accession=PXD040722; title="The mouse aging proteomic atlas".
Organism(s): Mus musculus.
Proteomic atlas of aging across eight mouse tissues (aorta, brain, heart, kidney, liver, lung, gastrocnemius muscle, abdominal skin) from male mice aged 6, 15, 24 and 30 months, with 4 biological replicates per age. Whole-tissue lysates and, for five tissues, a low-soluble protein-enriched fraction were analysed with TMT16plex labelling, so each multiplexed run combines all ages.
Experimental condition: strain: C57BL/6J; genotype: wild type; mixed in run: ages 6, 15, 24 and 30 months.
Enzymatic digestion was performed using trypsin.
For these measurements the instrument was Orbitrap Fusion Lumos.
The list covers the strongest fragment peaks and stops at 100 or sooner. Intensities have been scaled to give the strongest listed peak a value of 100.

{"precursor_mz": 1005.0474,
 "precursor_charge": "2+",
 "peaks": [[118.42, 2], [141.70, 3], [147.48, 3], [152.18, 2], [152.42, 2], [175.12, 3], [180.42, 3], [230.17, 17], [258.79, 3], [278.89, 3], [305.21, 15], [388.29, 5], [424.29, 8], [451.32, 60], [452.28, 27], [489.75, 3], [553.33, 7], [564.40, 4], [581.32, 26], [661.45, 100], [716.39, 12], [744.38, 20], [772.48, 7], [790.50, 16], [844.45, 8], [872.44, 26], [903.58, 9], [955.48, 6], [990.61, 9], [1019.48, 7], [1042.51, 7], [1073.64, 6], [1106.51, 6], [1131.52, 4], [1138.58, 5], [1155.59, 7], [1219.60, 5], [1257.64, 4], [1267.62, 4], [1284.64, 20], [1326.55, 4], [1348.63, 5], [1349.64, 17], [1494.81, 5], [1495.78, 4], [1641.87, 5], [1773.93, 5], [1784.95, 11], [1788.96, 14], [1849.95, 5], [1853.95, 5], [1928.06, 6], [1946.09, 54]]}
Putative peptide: [TMTpro]-FEYQM[Oxidation]SLEPIK[TMTpro]
Estimated probability: 99%
Formula: C80[13C]14H147N15[15N]4O26S | Explained intensity: 67% | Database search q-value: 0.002 | Source protein: Integrin alpha-1 (Itga1, Q3V3R4) | Residues: 535-545
Peak labels:
y1: 451.32
y2: 564.40
y3: 661.45
y4: 790.50
y5: 903.58
y6: 990.61
b1: 452.28
b2: 581.32
b3: 744.38
b4: 872.44
b5: 1019.48
b6: 1106.51
b7: 1219.60
b8: 1348.63
y4-H2O: 772.48
b5-CH4SO: 955.48
b6-CH4SO: 1042.51
b7-CH4SO: 1155.59
b8-CH4SO: 1284.64
a1: 424.29
a2: 553.33
a3: 716.39
a4: 844.45
whole tag: 305.21